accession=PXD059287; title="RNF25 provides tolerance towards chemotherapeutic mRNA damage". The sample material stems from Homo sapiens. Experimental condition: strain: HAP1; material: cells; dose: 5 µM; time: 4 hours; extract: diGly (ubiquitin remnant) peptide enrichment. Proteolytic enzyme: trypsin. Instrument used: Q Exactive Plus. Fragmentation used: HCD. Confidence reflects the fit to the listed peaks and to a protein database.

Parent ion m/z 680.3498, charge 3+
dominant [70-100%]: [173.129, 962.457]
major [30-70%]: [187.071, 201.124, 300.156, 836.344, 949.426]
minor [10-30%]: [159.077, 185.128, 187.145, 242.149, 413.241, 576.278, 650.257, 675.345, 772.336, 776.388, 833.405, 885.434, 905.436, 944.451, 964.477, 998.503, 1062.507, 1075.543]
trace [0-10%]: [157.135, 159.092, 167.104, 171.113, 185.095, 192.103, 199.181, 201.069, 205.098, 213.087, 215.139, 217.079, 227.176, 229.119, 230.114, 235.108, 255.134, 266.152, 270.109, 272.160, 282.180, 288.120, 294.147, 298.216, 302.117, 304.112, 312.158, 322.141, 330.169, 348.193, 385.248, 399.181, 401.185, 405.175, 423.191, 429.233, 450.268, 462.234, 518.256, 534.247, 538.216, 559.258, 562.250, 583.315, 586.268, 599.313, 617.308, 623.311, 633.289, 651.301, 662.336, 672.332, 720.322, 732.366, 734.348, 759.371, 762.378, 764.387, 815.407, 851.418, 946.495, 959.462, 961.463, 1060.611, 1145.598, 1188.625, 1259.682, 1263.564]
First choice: TVLDTSYALIGETVNNYR(+10) (confident, 99%)
Modifications: a heavy SILAC label on R18
Formula: C83[13C]6H141N19[15N]4O31
Theoretical neutral mass: 2038.0247 Da
Error: +1.4 ppm
Cleavages seen: 12 of 17
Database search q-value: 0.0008
Protein: Centromere protein C (CENPC, Q03188)
Taxon: Homo sapiens
Observed mass: 2038.028 Da
Assigned peaks: {"962.46": "y8", "173.13": "a2", "300.16": "internal-IGE", "187.07": "internal-GE", "201.12": "b2", "576.28": "y4", "1075.54": "y9", "776.39": "y6", "675.35": "y5", "905.44": "y7", "413.24": "internal-LIGE", "833.41": "b8-H2O", "944.45": "y8-H2O", "185.13": "y1", "159.08": "internal-GE-CO", "199.18": "internal-LI-CO", "851.42": "b8", "1188.63": "y10", "946.50": "b9-H2O", "348.19": "y2", "227.18": "internal-LI", "270.11": "internal-GET-H2O", "235.11": "internal-YA", "330.17": "internal-LDT", "423.19": "internal-TSYA", "171.11": "internal-IG", "429.23": "b4", "462.23": "y3", "322.14": "internal-SYA", "304.11": "internal-DTS", "312.16": "internal-LDT-H2O", "298.22": "internal-ALI", "288.12": "internal-GET", "759.37": "y6-NH3", "229.12": "internal-LD"}